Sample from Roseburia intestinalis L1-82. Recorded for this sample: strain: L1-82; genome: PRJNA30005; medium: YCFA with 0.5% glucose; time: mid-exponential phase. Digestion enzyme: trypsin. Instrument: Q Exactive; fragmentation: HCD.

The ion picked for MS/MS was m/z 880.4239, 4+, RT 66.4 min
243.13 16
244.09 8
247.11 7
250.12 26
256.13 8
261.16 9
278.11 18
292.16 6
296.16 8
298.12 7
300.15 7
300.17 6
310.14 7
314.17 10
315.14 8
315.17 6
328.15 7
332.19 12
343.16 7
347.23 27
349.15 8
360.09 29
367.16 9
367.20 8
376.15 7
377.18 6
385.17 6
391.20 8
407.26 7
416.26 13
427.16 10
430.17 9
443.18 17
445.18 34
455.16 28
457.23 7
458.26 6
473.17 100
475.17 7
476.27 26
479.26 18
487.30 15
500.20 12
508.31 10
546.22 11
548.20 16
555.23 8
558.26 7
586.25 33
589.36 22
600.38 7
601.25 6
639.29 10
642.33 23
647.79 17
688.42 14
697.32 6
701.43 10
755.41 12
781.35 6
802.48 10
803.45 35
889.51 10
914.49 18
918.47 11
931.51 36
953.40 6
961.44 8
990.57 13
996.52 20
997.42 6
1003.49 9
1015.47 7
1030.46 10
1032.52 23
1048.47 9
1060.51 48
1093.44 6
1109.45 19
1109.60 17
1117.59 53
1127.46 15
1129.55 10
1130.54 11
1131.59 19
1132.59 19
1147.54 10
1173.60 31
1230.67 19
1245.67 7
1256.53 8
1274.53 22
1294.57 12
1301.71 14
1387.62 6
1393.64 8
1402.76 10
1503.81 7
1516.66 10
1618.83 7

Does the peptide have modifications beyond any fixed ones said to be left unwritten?
Negative.

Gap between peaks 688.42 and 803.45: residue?
Here the gap is 115.03, a match for aspartate (D) with its residue mass of 115.03.

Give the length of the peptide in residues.
31 residues long.

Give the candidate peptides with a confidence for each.
NYKPYDGDSSFLEGPTEDTTALWQDVLELSK (prob. 99%)

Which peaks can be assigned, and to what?
* 250.12 = a2
* 256.13 = int. GPT
* 278.11 = b2
* 300.15 = int. LEG
* 310.14 = int. PTE-18
* 328.15 = int. PTE
* 343.16 = int. QDV
* 347.23 = y3
* 376.15 = int. PYD
* 385.17 = int. EGPT
* 430.17 = int. WQD
* 443.18 = int. PTED
* 457.23 = int. DVLE
* 458.26 = y4-18
* 476.27 = y4
* 548.20 = int. PYDGD
* 555.23 = b10-18^2+
* 589.36 = y5
* 688.42 = y6
* 781.35 = b6
* 803.45 = y7
* 914.49 = y8-17
* 931.51 = y8
* 953.40 = b8
* 1109.45 = b10-18
* 1117.59 = y9
* 1127.46 = b10
* 1230.67 = y10
* 1256.53 = b11-18
* 1274.53 = b11
* 1294.57 = b23^2+
* 1301.71 = y11
* 1387.62 = b12
* 1402.76 = y12
* 1503.81 = y13
* 1516.66 = b13
* 1618.83 = y14